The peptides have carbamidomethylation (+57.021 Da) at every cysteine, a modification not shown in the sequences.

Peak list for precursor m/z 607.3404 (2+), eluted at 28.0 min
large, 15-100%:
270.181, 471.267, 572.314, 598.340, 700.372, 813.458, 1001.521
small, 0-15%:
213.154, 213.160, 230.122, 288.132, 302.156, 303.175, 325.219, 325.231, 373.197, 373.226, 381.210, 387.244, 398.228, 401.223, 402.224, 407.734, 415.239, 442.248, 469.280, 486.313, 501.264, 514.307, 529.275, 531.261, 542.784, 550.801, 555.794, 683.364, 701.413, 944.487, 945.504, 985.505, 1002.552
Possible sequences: {"LVGMIQTPAQR": "very high, 99%"}
Formula: C52H92N16O15S
Calculated monoisotopic mass: 1212.6649 Da
Error: +1.1 ppm
Backbone bonds with an ion: 8 of 10
From protein: Large ribosomal subunit protein uL10 (rplJ, P41107)
Residues: 136-146
Precursor neutral mass: 1212.666 Da
Order not fixed by the main ion series: P8-A9, Q10-R11
Peaks accounted for: 303.175 is y2 +QR; 471.267 is y4 +PA; 572.314 is y5 +T; 700.372 is y6 +Q; 813.458 is y7 +I; 1001.521 is y9 +GM; 501.264 is y9^2; 550.801 is y10^2 +V; 213.160 is b2 +LV; 270.181 is b3 +G; 401.223 is b4 +M; 514.307 is b5 +I; 398.228 is y7-H2O^2; 373.226 is a4; 486.313 is a5; 598.340 is parent-H2O^2; 302.156 is int. GMI

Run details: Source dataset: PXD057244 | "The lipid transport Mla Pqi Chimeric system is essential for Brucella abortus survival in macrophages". In terms of species, the sample is from Brucella abortus. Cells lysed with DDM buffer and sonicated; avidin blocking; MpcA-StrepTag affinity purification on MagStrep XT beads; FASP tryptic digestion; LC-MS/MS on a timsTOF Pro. The sample: material: cell lysate; extract: Strep-tag affinity pull-down of MpcA (MagStrep XT beads). The protein sample was treated with trypsin for digestion. The peptides were measured on timsTOF Pro.